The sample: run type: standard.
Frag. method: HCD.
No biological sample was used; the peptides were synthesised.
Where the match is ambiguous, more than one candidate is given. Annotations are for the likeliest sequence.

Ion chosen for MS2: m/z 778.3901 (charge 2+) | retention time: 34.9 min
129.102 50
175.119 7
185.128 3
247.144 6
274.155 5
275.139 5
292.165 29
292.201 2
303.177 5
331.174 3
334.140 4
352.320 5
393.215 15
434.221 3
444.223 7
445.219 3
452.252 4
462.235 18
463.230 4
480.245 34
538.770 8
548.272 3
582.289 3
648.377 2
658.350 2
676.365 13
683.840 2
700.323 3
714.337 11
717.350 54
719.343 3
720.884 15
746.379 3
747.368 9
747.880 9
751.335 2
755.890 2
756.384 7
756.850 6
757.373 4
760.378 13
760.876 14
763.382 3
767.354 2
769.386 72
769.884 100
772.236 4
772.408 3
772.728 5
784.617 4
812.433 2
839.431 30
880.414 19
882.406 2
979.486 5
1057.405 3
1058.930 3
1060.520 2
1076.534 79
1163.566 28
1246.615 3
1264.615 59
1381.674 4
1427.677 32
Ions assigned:
  175.119 y1
  303.177 y2
  434.221 y3
  717.350 y5
  880.414 y6
  979.486 y7
  1076.534 y8
  538.770 y8++
  1163.566 y9
  582.289 y9++
  1264.615 y10
  1427.677 y11
  714.337 y11++
  292.165 b2
  393.215 b3
  480.245 b4
  676.365 b6
  839.431 b7
  700.323 y5-NH3
  1246.615 y10-H2O
  274.155 b2-H2O
  275.139 b2-NH3
  462.235 b4-H2O
  658.350 b6-H2O
  452.252 a4
  769.386 precursor-H2O++
  769.884 precursor-NH3++
Suggested sequence: KYTSPVYPWMQR
Chance of being right: 99%
Elemental formula: C73H106N18O18S | Backbone bonds with an ion: 10 of 11 | Observed mass: 1554.766 Da | Residues the ladder does not order: P8-W9